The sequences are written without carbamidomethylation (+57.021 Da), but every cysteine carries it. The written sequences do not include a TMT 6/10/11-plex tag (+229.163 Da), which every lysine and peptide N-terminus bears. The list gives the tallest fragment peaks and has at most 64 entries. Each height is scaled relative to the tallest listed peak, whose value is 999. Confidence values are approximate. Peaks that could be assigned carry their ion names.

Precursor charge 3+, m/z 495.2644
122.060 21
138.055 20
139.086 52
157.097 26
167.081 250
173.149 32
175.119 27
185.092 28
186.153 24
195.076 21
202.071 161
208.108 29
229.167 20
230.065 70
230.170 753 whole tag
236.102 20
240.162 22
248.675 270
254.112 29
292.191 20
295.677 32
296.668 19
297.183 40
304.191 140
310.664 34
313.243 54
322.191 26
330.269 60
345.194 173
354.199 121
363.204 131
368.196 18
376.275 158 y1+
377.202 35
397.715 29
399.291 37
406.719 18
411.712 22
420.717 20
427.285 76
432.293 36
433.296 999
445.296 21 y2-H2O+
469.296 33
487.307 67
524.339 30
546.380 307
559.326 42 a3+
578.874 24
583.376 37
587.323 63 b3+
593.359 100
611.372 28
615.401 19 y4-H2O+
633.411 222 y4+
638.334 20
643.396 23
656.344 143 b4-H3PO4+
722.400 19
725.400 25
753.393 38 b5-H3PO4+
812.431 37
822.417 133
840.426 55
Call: EEVS[+79.9663]PLGSK (fairly high, 85%)
Molecular formula: C56[13C]8H109N12[15N]2O23P | From protein: FYVE, RhoGEF and PH domain-containing protein 6 (FGD6, Q6ZV73) | Location: 1207-1215 | Organism: Homo sapiens | Measured neutral mass: 1482.771 Da | Residues the ladder does not order: E1-V3, S4-P5, L6-S8

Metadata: Sample source (organism): Homo sapiens. Conditions of this sample: strain: HuCCT1; material: biliary tract cancer cells; extract: IMAC phosphopeptide enrichment. Protein digestion was performed with trypsin. The peptides were measured on Q Exactive.